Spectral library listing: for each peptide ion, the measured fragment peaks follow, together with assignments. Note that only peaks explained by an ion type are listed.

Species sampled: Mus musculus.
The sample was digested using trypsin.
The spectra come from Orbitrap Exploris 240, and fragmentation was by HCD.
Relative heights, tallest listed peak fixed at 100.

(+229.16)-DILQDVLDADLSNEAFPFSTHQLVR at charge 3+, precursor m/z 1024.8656
[120.081, 11] = immonium F
[175.119, 10] = y1+
[201.123, 6] = LS internal
[202.082, 6] = SN internal
[229.118, 7] = LD internal
[244.092, 13] = QD internal
[302.098, 7] = DAD internal
[331.124, 7] = SNE internal
[345.197, 9] = b1+
[387.271, 5] = y3+
[415.181, 11] = LDAD internal
[458.281, 16] = b2+
[515.329, 7] = y4+
[542.798, 15] = y9++
[571.364, 28] = b3+
[652.388, 10] = y5+
[698.325, 5] = PFSTHQ internal
[699.423, 24] = b4+
[753.435, 8] = y6+
[814.449, 90] = b5+
[840.467, 18] = y7+
[913.518, 58] = b6+
[987.536, 13] = y8+
[1026.602, 22] = b7+
[1067.564, 7] = y9-NH3+
[1084.587, 100] = y9+
[1141.629, 25] = b8+
[1212.666, 10] = b9+
[1231.657, 27] = y10+
[1302.694, 21] = y11+
[1327.693, 33] = b10+
[1431.736, 6] = y12+
[1440.778, 5] = b11+
[1545.780, 6] = y13+
[1632.811, 9] = y14+
Match confidence: 0.99

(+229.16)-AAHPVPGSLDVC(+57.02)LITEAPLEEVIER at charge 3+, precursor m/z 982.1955
[110.071, 11] = immonium H
[175.119, 16] = y1+
[183.149, 6] = PL-CO internal
[211.144, 6] = PL internal
[230.169, 19] = intact tag
[353.215, 9] = b5++
[372.244, 13] = b2+
[470.224, 37] = PGSLD internal
[481.308, 10] = a3+
[509.303, 51] = b3+
[516.314, 9] = y4+
[568.298, 8] = PLEEV internal
[569.292, 8] = PGSLDV internal
[587.824, 44] = b10++
[606.354, 14] = b4+
[637.358, 26] = b11++
[645.353, 7] = y5+
[677.429, 20] = a5+
[705.424, 100] = b5+
[717.373, 29] = b12++
[984.535, 51] = y8+
[1055.571, 35] = y9+
[1174.648, 9] = b10+
[1184.618, 17] = y10+
[1273.713, 6] = b11+
[1285.663, 44] = y11+
[1398.746, 23] = y12+
[1511.829, 7] = y13+
[1512.844, 8] = y13+ isotope
Match confidence: 0.99